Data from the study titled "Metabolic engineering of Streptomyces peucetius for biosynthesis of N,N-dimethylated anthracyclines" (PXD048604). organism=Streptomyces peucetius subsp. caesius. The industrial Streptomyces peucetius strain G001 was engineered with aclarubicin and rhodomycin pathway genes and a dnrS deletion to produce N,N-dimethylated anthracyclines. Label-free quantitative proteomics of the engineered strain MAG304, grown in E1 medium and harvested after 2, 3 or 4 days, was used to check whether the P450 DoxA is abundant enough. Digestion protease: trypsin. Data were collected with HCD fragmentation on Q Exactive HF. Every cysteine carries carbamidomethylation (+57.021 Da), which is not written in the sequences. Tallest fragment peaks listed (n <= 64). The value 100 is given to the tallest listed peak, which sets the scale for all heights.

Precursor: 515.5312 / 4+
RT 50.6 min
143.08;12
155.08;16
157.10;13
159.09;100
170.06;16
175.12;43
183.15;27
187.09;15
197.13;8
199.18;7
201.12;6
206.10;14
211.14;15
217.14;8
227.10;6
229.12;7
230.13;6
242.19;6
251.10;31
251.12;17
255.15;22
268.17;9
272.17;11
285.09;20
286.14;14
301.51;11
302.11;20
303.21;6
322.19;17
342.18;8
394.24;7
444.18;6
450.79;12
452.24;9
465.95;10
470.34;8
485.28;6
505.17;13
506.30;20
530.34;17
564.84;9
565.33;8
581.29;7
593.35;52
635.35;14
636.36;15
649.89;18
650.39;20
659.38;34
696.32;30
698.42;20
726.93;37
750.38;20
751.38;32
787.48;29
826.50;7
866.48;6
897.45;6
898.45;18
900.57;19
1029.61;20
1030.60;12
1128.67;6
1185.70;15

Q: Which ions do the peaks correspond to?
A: y1 = 175.12; y2 = 303.21; y4 = 530.34; y5 = 659.38; y6 = 787.48; y6++ = 394.24; y7 = 900.57; y7++ = 450.79; y8 = 1029.61; y9 = 1128.67; y9++ = 564.84; y10 = 1185.70; y10++ = 593.35; y11++ = 649.89; y12++ = 698.42; y12+++ = 465.95; y13++ = 726.93; b2 = 143.08; b4 = 444.18; y8-H2O++ = 506.30; internal-GP = 155.08; internal-GV = 157.10; internal-PL-CO = 183.15; internal-VE-CO = 201.12; internal-PL = 211.14; internal-VE = 229.12; internal-LK = 242.19; internal-GPL = 268.17; internal-GVE = 286.14; internal-WD = 302.11; imm W = 159.09; y11++ iso1 = 650.39

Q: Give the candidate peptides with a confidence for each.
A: AAWDYGPLGVELKENIKR, very strong

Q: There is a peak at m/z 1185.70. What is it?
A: The ion at m/z 1185.70 is y10, corresponding to the last 10 residues (GVELKENIKR), charge 1+.

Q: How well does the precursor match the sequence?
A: Referenced to the computed m/z of 515.5297, the error is +2.8 ppm.

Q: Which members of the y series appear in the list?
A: y1, y2, y4, y5, y6, y7, y8, y9, y10, y11, y12 and y13.

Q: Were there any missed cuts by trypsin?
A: After K13 and K17; 2 in total.